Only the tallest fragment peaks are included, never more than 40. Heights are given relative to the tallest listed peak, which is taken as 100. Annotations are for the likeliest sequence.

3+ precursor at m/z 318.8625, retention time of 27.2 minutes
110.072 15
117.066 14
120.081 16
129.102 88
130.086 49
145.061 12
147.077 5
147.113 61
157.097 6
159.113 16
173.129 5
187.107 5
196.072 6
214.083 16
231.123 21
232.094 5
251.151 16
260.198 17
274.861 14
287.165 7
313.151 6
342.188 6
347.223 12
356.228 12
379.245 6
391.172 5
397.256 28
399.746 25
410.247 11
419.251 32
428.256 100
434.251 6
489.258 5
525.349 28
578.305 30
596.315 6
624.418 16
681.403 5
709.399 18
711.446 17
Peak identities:
  147.113 y(1)
  260.198 y(2)
  397.256 y(3)
  525.349 y(4)
  624.418 y(5)
  711.446 y(6)
  356.228 y(6)^2+
  399.746 y(7)^2+
  428.256 y(8)^2+
  157.097 b(2)
  130.086 y(1)-17
  379.245 y(3)-18
  347.223 y(6)-18^2+
  419.251 y(8)-18^2+
  313.151 b(4)-18
  129.102 a(2)
  117.066 int. GS-28
  145.061 int. GS
  159.113 int. SV-28
  187.107 int. SV
  214.083 int. GSS-18
  232.094 int. GSS
  251.151 int. HL
  110.072 immonium H
Proposed peptide: VGSSVKHLK
How sure: secure
Other candidates: none
Chemical formula: C42H75N13O12
Calculated mass: 953.5658 Da
Error: -0.2 ppm
From protein: Sorbitol dehydrogenase (SORD, Q00796)
Residues: 79-87
Organism: Homo sapiens
Residues the ladder does not order: none

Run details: The sample analysed here came from Homo sapiens. Sample conditions: method: Q Exactive, LC-MS/MS. Digestion enzyme: trypsin. The spectra were recorded with HCD fragmentation.